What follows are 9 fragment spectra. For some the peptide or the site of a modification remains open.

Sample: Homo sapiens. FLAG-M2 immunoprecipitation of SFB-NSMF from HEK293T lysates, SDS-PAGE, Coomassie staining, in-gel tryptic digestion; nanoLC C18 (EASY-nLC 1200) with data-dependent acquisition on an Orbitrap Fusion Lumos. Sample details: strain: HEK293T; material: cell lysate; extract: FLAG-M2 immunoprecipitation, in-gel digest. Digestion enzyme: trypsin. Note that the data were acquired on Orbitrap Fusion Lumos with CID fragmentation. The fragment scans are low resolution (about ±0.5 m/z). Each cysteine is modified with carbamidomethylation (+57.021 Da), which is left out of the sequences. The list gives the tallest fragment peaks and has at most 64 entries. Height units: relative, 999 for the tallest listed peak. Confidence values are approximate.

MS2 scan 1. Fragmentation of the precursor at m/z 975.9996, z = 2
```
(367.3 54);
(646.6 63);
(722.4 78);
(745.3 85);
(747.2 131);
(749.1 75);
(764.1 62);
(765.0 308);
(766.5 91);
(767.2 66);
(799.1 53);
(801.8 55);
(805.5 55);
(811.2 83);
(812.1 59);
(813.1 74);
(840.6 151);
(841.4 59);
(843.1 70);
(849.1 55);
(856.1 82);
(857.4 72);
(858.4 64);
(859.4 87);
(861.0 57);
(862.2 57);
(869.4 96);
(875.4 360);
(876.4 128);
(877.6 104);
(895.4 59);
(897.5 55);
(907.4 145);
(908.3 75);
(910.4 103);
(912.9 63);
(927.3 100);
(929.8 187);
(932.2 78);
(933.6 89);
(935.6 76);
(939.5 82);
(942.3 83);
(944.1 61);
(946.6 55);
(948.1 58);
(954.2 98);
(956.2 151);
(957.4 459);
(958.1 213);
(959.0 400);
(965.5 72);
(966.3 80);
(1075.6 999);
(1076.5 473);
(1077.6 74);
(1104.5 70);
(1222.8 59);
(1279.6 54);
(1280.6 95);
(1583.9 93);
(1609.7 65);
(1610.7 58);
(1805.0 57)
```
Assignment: VIQSQDGFPAGQELLGYK isolated at M+1
Est. probability: 0.85
Fragment ions:
367.3  y3
722.4  y6
805.5  y15²⁺
857.4  b8-H2O
869.4  y16²⁺
875.4  b8
876.4  b8 M+1
907.4  y8
908.3  y8 M+1
1075.6  y10
1076.5  y10 M+1
1222.8  y11
1279.6  y12
1583.9  b15
1609.7  y15
1610.7  y15 M+1

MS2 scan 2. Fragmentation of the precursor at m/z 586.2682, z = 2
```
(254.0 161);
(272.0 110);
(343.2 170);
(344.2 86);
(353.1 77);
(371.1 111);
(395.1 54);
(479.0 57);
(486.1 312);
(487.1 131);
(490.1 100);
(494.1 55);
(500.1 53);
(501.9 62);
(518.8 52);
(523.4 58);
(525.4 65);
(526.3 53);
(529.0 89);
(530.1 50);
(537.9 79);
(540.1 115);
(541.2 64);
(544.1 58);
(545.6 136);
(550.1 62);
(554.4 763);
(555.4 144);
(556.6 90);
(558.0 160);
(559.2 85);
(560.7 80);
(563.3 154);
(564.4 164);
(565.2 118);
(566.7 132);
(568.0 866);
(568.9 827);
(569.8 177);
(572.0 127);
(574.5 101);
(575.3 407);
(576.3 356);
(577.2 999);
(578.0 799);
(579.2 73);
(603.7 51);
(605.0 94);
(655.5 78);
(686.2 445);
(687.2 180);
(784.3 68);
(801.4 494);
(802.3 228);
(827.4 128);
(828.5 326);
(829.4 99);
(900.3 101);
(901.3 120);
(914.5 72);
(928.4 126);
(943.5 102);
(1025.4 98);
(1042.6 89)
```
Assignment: K[Formyl]DVDGAYM[Oxidation]TK
Est. probability: 0.65
Close rivals: [Formyl]-KDVDGAYM[Oxidation]TK (0.20)
The site of the modification is ambiguous.
Fragment ions (best match):
254.0  b2-H2O
272.0  b2
343.2  a3
353.1  b3-H2O
371.1  b3
395.1  y3
486.1  b4
487.1  b4 M+1
540.1  y4-H2O
558.0  y4
577.2  precursor-H2O²⁺
686.2  y6
687.2  y6 M+1
784.3  y7-NH3
801.4  y7
802.3  y7 M+1
900.3  y8
1025.4  b9

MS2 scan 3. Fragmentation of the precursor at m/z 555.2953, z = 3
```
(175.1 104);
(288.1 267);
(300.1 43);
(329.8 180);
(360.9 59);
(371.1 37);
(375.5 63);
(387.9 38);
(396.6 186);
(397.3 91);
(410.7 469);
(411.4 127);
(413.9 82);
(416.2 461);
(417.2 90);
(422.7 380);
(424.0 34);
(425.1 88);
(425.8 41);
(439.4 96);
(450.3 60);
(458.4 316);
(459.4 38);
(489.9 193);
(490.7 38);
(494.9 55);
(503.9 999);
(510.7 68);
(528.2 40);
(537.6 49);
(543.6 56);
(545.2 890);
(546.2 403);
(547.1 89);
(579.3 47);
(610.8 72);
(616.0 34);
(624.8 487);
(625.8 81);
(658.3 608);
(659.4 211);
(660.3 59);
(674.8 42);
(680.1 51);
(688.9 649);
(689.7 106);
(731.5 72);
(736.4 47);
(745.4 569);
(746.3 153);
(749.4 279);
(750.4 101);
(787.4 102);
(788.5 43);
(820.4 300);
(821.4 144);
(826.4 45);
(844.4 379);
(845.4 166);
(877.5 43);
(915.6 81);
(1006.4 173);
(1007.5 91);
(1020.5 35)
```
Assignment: VTSGSM[Oxidation]EALNLKQ[Deamidated]LR
Est. probability: 0.70
Fragment ions:
175.1  y1
288.1  y2 or b3
329.8  y5²⁺
417.2  y3
494.9  b10-H2O²⁺
503.9  b10²⁺
528.2  y4-NH3
545.2  y4
546.2  y4 M+1
579.3  b6
658.3  y5
659.4  y5 M+1
688.9  y12²⁺ or b13²⁺
736.4  b14-H2O²⁺
745.4  b14²⁺
1006.4  b10
1007.5  b10 M+1

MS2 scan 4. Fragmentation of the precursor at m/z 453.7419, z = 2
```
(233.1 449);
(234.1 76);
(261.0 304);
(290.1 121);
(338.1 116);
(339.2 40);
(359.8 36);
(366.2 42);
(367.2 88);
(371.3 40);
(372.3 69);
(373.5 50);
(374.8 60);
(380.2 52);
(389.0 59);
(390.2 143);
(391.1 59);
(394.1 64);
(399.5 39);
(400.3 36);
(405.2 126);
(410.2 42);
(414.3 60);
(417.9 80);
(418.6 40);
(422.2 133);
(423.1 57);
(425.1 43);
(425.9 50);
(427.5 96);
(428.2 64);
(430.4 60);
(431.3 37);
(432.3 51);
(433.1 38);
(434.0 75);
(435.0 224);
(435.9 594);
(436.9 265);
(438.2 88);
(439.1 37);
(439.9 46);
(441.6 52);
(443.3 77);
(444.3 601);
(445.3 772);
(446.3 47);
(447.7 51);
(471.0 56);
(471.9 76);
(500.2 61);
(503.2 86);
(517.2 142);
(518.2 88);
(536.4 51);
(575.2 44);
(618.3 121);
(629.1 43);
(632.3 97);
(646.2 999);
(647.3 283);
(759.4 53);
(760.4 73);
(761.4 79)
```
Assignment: FLEQQNK
Est. probability: 0.70
Fragment ions:
233.1  a2
261.0  y2 or b2
390.2  b3
444.3  precursor-H2O²⁺
517.2  y4
618.3  a5
646.2  y5
647.3  y5 M+1
759.4  y6
760.4  b6

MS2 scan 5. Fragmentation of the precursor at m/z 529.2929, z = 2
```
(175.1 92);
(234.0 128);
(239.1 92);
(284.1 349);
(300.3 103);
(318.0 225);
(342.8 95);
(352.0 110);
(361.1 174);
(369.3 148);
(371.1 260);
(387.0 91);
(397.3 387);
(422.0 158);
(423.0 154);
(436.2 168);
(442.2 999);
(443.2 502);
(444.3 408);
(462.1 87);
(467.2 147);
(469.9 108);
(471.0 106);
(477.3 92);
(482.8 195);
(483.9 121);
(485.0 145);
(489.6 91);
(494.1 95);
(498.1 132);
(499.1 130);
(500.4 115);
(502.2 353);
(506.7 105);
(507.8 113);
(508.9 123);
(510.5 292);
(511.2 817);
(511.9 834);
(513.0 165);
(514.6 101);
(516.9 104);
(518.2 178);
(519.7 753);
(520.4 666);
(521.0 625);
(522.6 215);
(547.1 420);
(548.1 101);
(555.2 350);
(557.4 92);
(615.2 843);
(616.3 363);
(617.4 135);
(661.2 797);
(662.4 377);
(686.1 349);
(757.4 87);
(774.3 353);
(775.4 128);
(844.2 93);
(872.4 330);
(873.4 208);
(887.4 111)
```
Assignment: ALEKIMHSK isolated at M+1
Est. probability: 0.55
Fragment ions:
234.0  y2
371.1  y3
442.2  b4
502.2  y4
519.7  precursor-H2O²⁺
555.2  b5
615.2  y5
616.3  y5 M+1
872.4  y7
873.4  y7 M+1

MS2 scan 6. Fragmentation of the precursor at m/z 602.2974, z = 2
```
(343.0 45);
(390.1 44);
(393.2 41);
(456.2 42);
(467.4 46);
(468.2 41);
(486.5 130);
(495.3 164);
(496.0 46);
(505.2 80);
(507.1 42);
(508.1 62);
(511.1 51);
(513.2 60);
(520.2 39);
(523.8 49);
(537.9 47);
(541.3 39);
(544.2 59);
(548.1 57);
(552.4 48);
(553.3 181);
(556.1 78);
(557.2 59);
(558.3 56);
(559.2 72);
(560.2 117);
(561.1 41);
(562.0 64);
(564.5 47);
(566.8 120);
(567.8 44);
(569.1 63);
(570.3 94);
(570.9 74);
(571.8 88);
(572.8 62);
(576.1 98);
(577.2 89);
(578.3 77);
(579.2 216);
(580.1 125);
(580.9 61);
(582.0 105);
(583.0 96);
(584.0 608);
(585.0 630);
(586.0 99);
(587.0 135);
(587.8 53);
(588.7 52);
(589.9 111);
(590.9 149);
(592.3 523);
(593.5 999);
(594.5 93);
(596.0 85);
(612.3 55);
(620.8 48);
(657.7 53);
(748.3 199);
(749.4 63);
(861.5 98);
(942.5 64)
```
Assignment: VDQLK[Formyl]SDQSR
Est. probability: 0.90
Fragment ions:
456.2  b4
495.3  y8²⁺
505.2  y4
592.3  y5
593.5  precursor-H2O²⁺
612.3  b5
748.3  y6
749.4  y6 M+1
861.5  y7
942.5  b8

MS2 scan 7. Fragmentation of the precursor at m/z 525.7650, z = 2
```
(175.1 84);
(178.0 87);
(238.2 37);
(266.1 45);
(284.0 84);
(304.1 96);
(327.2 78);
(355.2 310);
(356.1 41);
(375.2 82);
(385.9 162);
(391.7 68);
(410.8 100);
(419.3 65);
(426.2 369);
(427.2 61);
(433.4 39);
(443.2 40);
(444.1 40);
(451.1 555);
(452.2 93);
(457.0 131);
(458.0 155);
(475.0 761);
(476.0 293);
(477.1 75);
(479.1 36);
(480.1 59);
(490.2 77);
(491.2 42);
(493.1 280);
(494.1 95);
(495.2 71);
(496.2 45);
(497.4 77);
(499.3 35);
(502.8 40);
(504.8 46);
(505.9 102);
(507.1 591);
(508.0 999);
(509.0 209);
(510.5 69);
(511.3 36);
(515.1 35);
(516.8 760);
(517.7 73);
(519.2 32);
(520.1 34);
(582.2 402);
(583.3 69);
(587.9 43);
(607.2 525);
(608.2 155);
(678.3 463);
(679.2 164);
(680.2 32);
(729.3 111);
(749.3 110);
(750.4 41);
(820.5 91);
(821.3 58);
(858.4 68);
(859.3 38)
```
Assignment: ETAAAK[Formyl]FER
Est. probability: 0.90
Fragment ions:
175.1  y1
284.0  b3-H2O
304.1  y2
355.2  b4-H2O
356.1  b4-H2O M+1
375.2  y6²⁺
410.8  y7²⁺
426.2  b5-H2O
427.2  b5-H2O M+1
444.1  b5
451.1  y3
452.2  y3 M+1
516.8  precursor-H2O²⁺
582.2  b6-H2O
607.2  y4
608.2  y4 M+1
678.3  y5
679.2  y5 M+1
729.3  b7-H2O
749.3  y6
750.4  y6 M+1
820.5  y7
821.3  y7 M+1
858.4  b8-H2O

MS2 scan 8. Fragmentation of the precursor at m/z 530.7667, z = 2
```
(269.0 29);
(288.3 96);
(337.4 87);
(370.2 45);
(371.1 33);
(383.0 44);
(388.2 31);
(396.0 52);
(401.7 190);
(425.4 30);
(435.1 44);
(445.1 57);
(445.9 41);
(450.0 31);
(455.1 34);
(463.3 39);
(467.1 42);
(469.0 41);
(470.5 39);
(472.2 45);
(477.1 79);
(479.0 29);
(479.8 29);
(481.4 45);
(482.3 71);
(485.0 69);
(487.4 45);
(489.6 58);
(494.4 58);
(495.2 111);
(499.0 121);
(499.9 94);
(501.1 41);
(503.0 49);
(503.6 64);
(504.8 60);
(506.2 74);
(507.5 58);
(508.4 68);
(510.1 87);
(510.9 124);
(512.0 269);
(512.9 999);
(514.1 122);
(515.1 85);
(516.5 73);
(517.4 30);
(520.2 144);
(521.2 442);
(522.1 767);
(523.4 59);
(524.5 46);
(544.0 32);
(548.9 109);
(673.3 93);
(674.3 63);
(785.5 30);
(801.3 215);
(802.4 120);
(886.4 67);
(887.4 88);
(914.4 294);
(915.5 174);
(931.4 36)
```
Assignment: T[Formyl]EEREQIK
Est. probability: 0.55
Close rivals: [Formyl]-TEEREQIK (0.35)
The site of the modification is ambiguous.
Fragment ions (best match):
337.4  y5²⁺ or b5²⁺
401.7  y6²⁺
522.1  precursor-H2O²⁺
673.3  b5
785.5  y6-NH3
801.3  b6
886.4  a7
914.4  b7
915.5  b7 M+1
931.4  y7

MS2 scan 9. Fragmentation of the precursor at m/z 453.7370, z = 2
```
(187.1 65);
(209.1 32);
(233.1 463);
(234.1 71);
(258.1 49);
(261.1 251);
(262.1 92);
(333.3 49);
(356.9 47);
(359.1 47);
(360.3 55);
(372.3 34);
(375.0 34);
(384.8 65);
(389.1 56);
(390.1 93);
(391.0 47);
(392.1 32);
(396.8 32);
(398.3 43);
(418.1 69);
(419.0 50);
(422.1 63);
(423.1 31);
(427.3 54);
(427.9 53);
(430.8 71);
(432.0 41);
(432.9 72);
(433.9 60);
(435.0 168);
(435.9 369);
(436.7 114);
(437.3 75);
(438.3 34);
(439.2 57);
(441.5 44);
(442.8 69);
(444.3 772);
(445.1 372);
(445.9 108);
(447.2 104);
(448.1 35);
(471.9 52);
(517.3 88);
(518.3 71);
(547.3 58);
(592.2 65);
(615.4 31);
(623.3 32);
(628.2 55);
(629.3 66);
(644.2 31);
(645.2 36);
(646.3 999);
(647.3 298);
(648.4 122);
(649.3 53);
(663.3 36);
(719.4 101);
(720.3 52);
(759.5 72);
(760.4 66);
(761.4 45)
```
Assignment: FLEQQNK
Est. probability: 0.80
Fragment ions:
233.1  a2
261.1  y2 or b2
390.1  b3
444.3  precursor-H2O²⁺
517.3  y4
518.3  b4
646.3  y5
647.3  y5 M+1
759.5  y6
760.4  b6